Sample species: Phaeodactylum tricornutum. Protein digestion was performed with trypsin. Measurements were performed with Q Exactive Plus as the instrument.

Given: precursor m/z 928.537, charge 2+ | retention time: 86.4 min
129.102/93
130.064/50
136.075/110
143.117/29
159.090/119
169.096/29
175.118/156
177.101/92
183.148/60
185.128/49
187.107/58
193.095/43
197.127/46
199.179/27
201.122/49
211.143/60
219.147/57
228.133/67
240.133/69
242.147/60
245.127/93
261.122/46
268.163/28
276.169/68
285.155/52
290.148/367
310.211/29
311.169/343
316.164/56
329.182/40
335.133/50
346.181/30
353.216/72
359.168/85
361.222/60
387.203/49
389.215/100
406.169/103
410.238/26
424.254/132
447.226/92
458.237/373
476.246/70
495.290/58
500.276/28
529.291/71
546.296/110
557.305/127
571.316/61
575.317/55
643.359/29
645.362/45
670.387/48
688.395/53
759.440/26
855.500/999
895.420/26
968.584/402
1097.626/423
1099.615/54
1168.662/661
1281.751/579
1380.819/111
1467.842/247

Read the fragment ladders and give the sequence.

Given a precursor m/z of 928.537 and a charge of 2+, the neutral mass equals 1855.059 Da.

y series, read from the C-terminus, beginning at water plus a proton (19.018):
y1 175.118: +156.100 = R
y3 346.181: +171.063 = a mass that would fit G + N
y4 447.226: +101.045 = T
y5 546.296: +99.070 = V
y6 645.362: +99.066 = V
y8 855.500: +210.138 = a mass that would fit L/I + P
y9 968.584: +113.084 = L/I
y10 1097.626: +129.042 = E
y11 1168.662: +71.036 = A
y12 1281.751: +113.089 = L/I
y13 1380.819: +99.068 = V
y14 1467.842: +87.023 = S
Gap from the last y ion to MH+: 388.22 = a gap, left open

b-ion ladder, read starting at the N-terminus, from a single proton (1.007):
b(n) 290.148: +289.141 = a gap, left open
b(n) 389.215: +99.067 = V
b(n) 476.246: +87.031 = S
b(n) 575.317: +99.071 = V
b(n) 688.395: +113.078 = L/I
b(n) 759.440: +71.045 = A

What the steps support is <289.141>VSVLAEL<210.138>VVT<171.063>R; they leave the rest open. Leu and Ile weigh the same, so both are written L.

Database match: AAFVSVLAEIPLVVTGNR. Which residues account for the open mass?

AAF weighs 289.143, for the gap of 289.141.
PL weighs 210.137, for the gap of 210.138.
GN weighs 171.064, for the gap of 171.063.
Whole peptide: calculated 1855.057 Da, measured 1855.059.

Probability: 99%
Assignments:
- 855.500: y8
- 1168.662: y11
- 1281.751: y12
- 1097.626: y10
- 968.584: y9
- 458.237: b5-18
- 290.148: b3
- 1467.842: y14
- 175.118: y1
- 557.305: b6-18
- 1380.819: y13
- 546.296: y5
- 389.215: b4
- 447.226: y4
- 476.246: b5
- 361.222: a4
- 211.143: int IP
- 183.148: int IP-28
- 187.107: int VS
- 575.317: b6
- 688.395: b7
- 185.128: int LA
- 201.122: int VT
- 670.387: b7-18
- 645.362: y6
- 346.181: y3
- 169.096: int VS-18
- 310.211: int PLV
- 759.440: b8